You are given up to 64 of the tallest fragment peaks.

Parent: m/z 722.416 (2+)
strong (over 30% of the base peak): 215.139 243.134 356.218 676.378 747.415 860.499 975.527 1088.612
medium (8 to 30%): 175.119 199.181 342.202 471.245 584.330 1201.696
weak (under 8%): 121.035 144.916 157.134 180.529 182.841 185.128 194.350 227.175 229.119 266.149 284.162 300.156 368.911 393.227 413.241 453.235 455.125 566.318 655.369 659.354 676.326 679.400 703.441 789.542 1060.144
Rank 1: LEILDLAPSVAFR
Confidence: 99%
PTMs: none | Matched intensity: 95% | Bond coverage: 8 of 12 | Protein: Aromatic hydrocarbon degradation protein (THSYN_17325, A0A2K8UBX4) | Organism: Candidatus Thiodictyon | Residues the ladder does not order: L1-E2, P8-V10, A11-F12
Explained peaks: 157.13 = LA-28 internal, 175.12 = y1, 185.13 = LA internal, 199.18 = IL-28 internal, 215.14 = a2, 227.18 = IL internal, 229.12 = LD internal, 243.13 = b2, 266.15 = PSV-18 internal, 284.16 = PSV internal, 300.16 = DLA internal, 342.20 = ILD internal, 356.22 = b3, 393.23 = y3, 413.24 = LDLA internal, 471.25 = EILD internal, 566.32 = b5-18, 584.33 = b5, 659.35 = y6-17, 676.38 = y6, 679.40 = b6-18, 747.42 = y7, 860.50 = y8, 975.53 = y9, 1088.61 = y10, 1201.70 = y11

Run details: Sample source (organism): Candidatus Thiodictyon syntrophicum str. Cad16. Experimental condition: strain: Cad16T; genome: GCA_002813775.1; material: cells from in situ dialysis bag culture; medium: autotrophic Pfennig's medium II; setting: Lake Cadagno chemocline, in situ. The peptides result from digestion with trypsin. The spectra come from Q Exactive, and fragmentation was by HCD.